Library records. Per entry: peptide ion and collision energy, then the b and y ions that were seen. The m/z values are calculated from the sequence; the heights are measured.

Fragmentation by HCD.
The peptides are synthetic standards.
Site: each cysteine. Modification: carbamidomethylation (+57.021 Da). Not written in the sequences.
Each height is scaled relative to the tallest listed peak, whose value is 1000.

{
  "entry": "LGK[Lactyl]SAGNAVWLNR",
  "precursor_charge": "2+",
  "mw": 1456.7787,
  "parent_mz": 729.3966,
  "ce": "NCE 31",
  "m_z": [171.113, 175.119, 289.162, 371.229, 402.246, 458.261, 465.251, 544.286, 585.319, 588.325, 642.341, 687.394, 700.362, 870.468, 872.474, 929.495, 1000.532, 1087.564, 1344.702],
  "rel": [407, 856, 165, 497, 277, 124, 49, 27, 47, 643, 67, 366, 41, 62, 131, 759, 431, 1000, 119],
  "annotation": ["b2", "y1", "y2", "b3", "y3", "b4", "y8^2", "y10^2", "b11^2", "y4", "b12^2", "y5", "b7", "b9", "y7", "y8", "y9", "y10", "y12"]
}

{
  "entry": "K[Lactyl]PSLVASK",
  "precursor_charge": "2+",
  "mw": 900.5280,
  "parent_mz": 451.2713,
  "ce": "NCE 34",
  "m_z": [147.113, 234.145, 298.176, 299.184, 305.182, 351.213, 385.208, 404.250, 498.292, 517.334, 597.361, 604.366, 668.398, 701.419],
  "rel": [706, 269, 427, 38, 371, 292, 100, 218, 91, 142, 73, 470, 35, 1000],
  "annotation": ["y1", "y2", "b2", "b5^2", "y3", "y7^2", "b3", "y4", "b4", "y5", "b5", "y6", "b6", "y7"]
}

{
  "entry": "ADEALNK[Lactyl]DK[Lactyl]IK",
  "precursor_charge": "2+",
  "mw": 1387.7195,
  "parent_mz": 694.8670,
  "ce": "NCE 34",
  "m_z": [147.113, 187.071, 260.197, 316.114, 387.151, 388.232, 445.253, 460.313, 500.235, 501.795, 575.340, 775.456, 814.394, 889.499, 1002.583, 1073.620, 1129.537, 1202.663],
  "rel": [368, 620, 123, 668, 303, 19, 33, 241, 69, 36, 398, 356, 157, 1000, 615, 355, 25, 62],
  "annotation": ["y1", "b2", "y2", "b3", "b4", "y5^2", "y6^2", "y3", "b5", "y7^2", "y4", "y5", "b7", "y6", "y7", "y8", "b9", "y9"]
}

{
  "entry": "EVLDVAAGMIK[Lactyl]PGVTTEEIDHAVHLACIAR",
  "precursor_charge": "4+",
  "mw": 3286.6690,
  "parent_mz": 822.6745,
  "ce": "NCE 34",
  "m_z": [175.119, 229.118, 246.156, 342.202, 457.229, 502.261, 556.298, 627.335, 698.372, 755.393, 886.434, 996.502, 999.518, 1013.524, 1020.527, 1147.615],
  "rel": [365, 1000, 84, 102, 477, 42, 193, 197, 159, 356, 292, 183, 219, 110, 55, 50],
  "annotation": ["y1", "b2", "y2", "b3", "b4", "y13^3", "b5", "b6", "b7", "b8", "b9", "y18^2", "b10", "b19^2", "y28^3", "y10"]
}

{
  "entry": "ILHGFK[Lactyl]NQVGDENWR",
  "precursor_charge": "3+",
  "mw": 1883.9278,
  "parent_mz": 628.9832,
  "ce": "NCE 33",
  "m_z": [175.119, 227.175, 361.198, 364.234, 384.724, 421.256, 441.745, 475.241, 505.775, 568.324, 604.284, 719.311, 768.440, 776.332, 875.401, 882.483, 1003.459, 1010.542, 1117.502],
  "rel": [106, 20, 24, 75, 39, 33, 147, 75, 85, 80, 198, 88, 135, 1000, 230, 111, 20, 121, 18],
  "annotation": ["y1", "b2", "y2", "b3", "b6^2", "b4", "b7^2", "y3", "b8^2", "b5", "y4", "y5", "b6", "y6", "y7", "b7", "y8", "b8", "y9"]
}

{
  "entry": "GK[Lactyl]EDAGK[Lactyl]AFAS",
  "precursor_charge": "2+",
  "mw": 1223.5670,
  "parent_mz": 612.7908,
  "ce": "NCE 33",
  "m_z": [106.050, 177.087, 258.145, 324.155, 387.187, 415.698, 451.217, 502.214, 573.251, 630.273, 830.389, 901.426, 1048.495],
  "rel": [223, 681, 785, 83, 278, 486, 181, 117, 595, 166, 443, 1000, 88],
  "annotation": ["y1", "y2", "b2", "y3", "b3", "b7^2", "b8^2", "b4", "b5", "b6", "b7", "b8", "b9"]
}

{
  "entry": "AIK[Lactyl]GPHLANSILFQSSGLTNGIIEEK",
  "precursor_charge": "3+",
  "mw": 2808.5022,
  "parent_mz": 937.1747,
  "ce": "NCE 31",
  "m_z": [147.113, 185.128, 276.155, 385.245, 395.235, 405.198, 442.266, 487.775, 508.785, 518.282, 531.291, 539.319, 580.812, 587.833, 631.366, 644.375, 688.388, 717.909, 789.462, 802.430, 818.433, 825.454, 860.499, 903.478, 954.023, 974.542, 1016.562, 1061.568, 1061.574, 1073.584, 1090.079, 1160.616, 1174.658, 1247.648, 1287.742, 1375.706, 1434.810, 1522.775, 1562.869, 1736.933],
  "rel": [225, 154, 280, 233, 30, 571, 52, 27, 17, 585, 243, 8, 11, 198, 51, 276, 438, 32, 102, 387, 12, 37, 175, 1000, 26, 227, 265, 289, 289, 791, 24, 250, 445, 668, 829, 87, 138, 91, 14, 34],
  "annotation": ["y1", "b2", "y2", "b3", "b7^2", "y3", "b4", "b9^2", "y9^2", "y4", "b10^2", "b5", "y11^2", "b11^2", "y5", "b12^2", "y6", "b13^2", "b7", "y7", "y15^2", "b15^2", "b8", "y8", "b18^2", "b9", "y9", "b20^2", "b10", "y10", "b21^2", "y11", "b11", "y12", "b12", "y13", "b13", "y14", "b14", "b16"]
}

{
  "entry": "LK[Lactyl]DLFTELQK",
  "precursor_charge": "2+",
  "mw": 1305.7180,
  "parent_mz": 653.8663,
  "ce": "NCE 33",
  "m_z": [147.113, 275.171, 314.207, 388.255, 429.234, 517.298, 542.318, 597.324, 618.346, 689.387, 765.414, 878.498, 919.477, 993.525, 1193.641],
  "rel": [137, 146, 329, 244, 521, 130, 42, 92, 296, 19, 365, 326, 35, 1000, 234],
  "annotation": ["y1", "y2", "b2", "y3", "b3", "y4", "b4", "y9^2", "y5", "b5", "y6", "y7", "b7", "y8", "y9"]
}

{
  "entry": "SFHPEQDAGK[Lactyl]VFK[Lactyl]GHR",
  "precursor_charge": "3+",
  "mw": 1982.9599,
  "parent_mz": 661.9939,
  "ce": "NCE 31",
  "m_z": [175.119, 312.178, 358.696, 369.199, 372.167, 421.177, 469.219, 508.288, 536.799, 569.315, 572.317, 598.262, 693.860, 716.384, 726.321, 806.908, 815.452, 841.348, 875.437, 912.385, 969.406, 1015.568, 1072.590, 1143.627, 1169.522, 1258.654, 1268.591, 1386.712, 1415.659],
  "rel": [852, 155, 163, 863, 805, 65, 52, 102, 25, 300, 108, 51, 430, 1000, 64, 952, 810, 218, 65, 477, 25, 69, 313, 54, 210, 19, 18, 104, 148],
  "annotation": ["y1", "y2", "y5^2", "y3", "b3", "b7^2", "b4", "y7^2", "y8^2", "y4", "y9^2", "b5", "y11^2", "y5", "b6", "y13^2", "y6", "b7", "y14^2", "b8", "b9", "y7", "y8", "y9", "b10", "y10", "b11", "y11", "b12"]
}

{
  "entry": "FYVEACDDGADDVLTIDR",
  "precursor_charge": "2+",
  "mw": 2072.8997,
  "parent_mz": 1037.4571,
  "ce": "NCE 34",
  "m_z": [175.119, 290.146, 311.139, 403.230, 410.207, 504.278, 539.250, 610.287, 617.362, 716.430, 831.457, 946.484, 1017.521, 1074.543, 1189.570, 1304.596, 1464.627, 1535.664, 1664.707, 1763.775],
  "rel": [466, 193, 1000, 138, 141, 336, 84, 29, 268, 401, 330, 242, 145, 671, 416, 405, 515, 489, 272, 74],
  "annotation": ["y1", "y2", "b2", "y3", "b3", "y4", "b4", "b5", "y5", "y6", "y7", "y8", "y9", "y10", "y11", "y12", "y13", "y14", "y15", "y16"]
}